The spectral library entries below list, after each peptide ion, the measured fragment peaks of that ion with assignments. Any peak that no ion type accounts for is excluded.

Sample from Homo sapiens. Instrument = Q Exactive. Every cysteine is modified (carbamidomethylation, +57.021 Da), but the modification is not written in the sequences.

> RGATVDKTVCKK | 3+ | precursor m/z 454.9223
picco 129.102: 999 y1-H2O / picco 130.087: 180 y1-NH3 / picco 133.043: 53 C(cam) immonium / picco 147.113: 153 y1 / picco 260.106: 37 internal VC / picco 275.208: 51 y2 / picco 285.170: 32 b3 / picco 289.132: 192 internal CK /
picco 309.178: 27 y5-H2O^2+ / picco 318.178: 36 y5^2+ / picco 368.203: 32 b4-H2O / picco 373.224: 30 y6-H2O^2+ / picco 373.716: 37 y6-NH3^2+ / picco 382.229: 109 y6^2+ / picco 386.214: 348 b4 / picco 406.224: 28 b8-H2O^2+ /
picco 415.229: 132 b8^2+ / picco 435.239: 114 y3 / picco 448.921: 254 parent-H2O^3+ / picco 449.250: 183 parent-NH3^3+ / picco 457.288: 180 a5 / picco 485.284: 192 b5 / picco 534.307: 230 y4 / picco 583.288: 37 b6-NH3 /
picco 600.310: 630 b6 / picco 608.829: 102 b11^2+ / picco 617.341: 98 y5-H2O / picco 618.328: 110 y5-NH3 / picco 635.353: 353 y5 / picco 728.405: 119 b7 / picco 878.474: 99 y7 / picco 928.519: 33 b9
Estimated confidence: 99%

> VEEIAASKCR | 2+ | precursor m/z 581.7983
picco 86.097: 55 L/I immonium / picco 102.055: 40 E immonium / picco 175.120: 52 y1 / picco 201.124: 391 a2 / picco 229.119: 698 b2 / picco 259.093: 67 internal EE / picco 330.167: 30 a3 / picco 346.682: 64 y6^2+ /
picco 358.162: 549 b3 / picco 403.222: 174 y7^2+ / picco 443.255: 42 a4 / picco 458.738: 145 y8-H2O^2+ / picco 459.231: 35 y8-NH3^2+ / picco 463.246: 125 y3 / picco 467.742: 209 y8^2+ / picco 468.250: 51 y8^2+ isotope /
picco 471.248: 29 b4 / picco 523.260: 62 y9-H2O^2+ / picco 532.266: 184 y9^2+ / picco 550.279: 240 y4 / picco 621.315: 587 y5 / picco 692.353: 999 y6 / picco 805.440: 412 y7 / picco 917.459: 143 y8-NH3 /
picco 934.479: 471 y8 / picco 1063.526: 61 y9
Estimated confidence: 99%